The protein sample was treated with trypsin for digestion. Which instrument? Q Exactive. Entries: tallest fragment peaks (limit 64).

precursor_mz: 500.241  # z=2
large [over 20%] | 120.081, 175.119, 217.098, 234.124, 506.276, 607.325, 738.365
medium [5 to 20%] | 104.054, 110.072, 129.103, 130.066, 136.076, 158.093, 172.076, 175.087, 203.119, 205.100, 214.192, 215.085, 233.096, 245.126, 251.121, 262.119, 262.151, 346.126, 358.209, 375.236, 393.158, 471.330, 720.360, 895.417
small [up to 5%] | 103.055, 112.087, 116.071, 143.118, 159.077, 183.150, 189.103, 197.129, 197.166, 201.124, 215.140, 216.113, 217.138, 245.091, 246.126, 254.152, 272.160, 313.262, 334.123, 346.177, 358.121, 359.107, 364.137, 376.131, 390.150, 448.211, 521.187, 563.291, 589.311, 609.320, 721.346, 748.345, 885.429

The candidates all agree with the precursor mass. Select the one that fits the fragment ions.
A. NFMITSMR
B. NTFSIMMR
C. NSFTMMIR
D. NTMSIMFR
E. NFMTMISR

E. The b and y ions that match come to 6 for A, 3 for B, 2 for C, 2 for D and 9 for E.

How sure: 0.99
Fragment assignments:
ion	m/z
y1+	175.119
y2+	262.151
y3+	375.236
y4+	506.276
y5+	607.325
y6+	738.365
y7+	885.429
b2+	262.119
b3+	393.158
y1-NH3+	158.093
y2-NH3+	245.126
y3-NH3+	358.209
y5-H2O+	589.311
y6-H2O+	720.360
b2-NH3+	245.091
b3-NH3+	376.131
a2+	234.124
int(IS)	201.124
int(MT-CO)	205.100
int(MT-H2O)	215.085
int(MT)	233.096
int(MTM-H2O)	346.126
int(TMI)	346.177
int(MTM)	364.137
imm. M	104.054
imm. R-NH3	112.087
imm. F	120.081